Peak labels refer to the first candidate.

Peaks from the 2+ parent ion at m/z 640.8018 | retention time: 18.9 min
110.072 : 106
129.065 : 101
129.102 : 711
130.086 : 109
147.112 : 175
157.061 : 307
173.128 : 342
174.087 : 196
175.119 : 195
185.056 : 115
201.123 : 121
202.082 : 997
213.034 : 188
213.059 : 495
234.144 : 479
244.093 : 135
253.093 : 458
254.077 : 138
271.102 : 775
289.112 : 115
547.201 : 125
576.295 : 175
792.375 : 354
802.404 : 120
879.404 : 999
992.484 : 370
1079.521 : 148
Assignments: 879.404 (y8), 202.082 (b2), 271.102 (b3-H2O), 129.102 (y1-H2O), 234.144 (y2), 992.484 (y9), 792.375 (y7), 173.128 (internal SI-CO), 174.087 (a2), 147.112 (y1), 576.295 (y5), 1079.521 (y10), 244.093 (internal EN), 201.123 (internal SI), 289.112 (b3), 185.056 (b2-NH3), 130.086 (y1-NH3)
Best match: NSSISSENEVSK, very high
Formula: C50H85N15O24
Share of listed intensity explained: 74%
Cleavages seen: 7 of 11
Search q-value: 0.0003
Organism: Dreissena polymorpha
Neutral mass: 1279.589 Da

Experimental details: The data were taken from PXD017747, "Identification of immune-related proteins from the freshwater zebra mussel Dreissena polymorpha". The sample comes from Dreissena polymorpha. The protein sample was treated with trypsin for digestion. Instrument | Q Exactive HF.